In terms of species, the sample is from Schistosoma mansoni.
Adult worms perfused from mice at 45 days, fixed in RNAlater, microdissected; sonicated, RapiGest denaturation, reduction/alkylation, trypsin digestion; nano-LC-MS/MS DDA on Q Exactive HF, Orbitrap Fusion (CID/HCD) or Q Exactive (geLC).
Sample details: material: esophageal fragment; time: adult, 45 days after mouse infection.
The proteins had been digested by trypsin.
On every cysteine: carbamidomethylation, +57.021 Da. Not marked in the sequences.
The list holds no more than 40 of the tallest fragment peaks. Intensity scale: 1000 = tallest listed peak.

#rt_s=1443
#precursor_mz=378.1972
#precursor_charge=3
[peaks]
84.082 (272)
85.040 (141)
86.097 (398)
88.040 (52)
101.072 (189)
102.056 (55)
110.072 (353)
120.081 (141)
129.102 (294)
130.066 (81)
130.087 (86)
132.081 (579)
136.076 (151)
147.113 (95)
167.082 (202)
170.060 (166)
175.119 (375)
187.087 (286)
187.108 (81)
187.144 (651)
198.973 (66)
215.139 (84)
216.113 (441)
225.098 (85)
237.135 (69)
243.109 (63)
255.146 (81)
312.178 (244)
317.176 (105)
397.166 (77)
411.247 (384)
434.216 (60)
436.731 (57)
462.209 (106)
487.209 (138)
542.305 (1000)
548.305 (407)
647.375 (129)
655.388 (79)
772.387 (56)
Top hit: GWQNVHVHR (probable)
Elemental formula: C50H73N19O12; Calculated monoisotopic mass: 1131.5686 Da; Explained intensity: 31%; Cleavages seen: 5 of 8; Neutral mass: 1131.570 Da
What each peak is: imm. Q = 101.072, imm. H = 110.072, y1 = 175.119, a2 = 216.113, y2 = 312.178, y3 = 411.247, y7-NH3++ = 436.731, y4 = 548.305, y5 = 647.375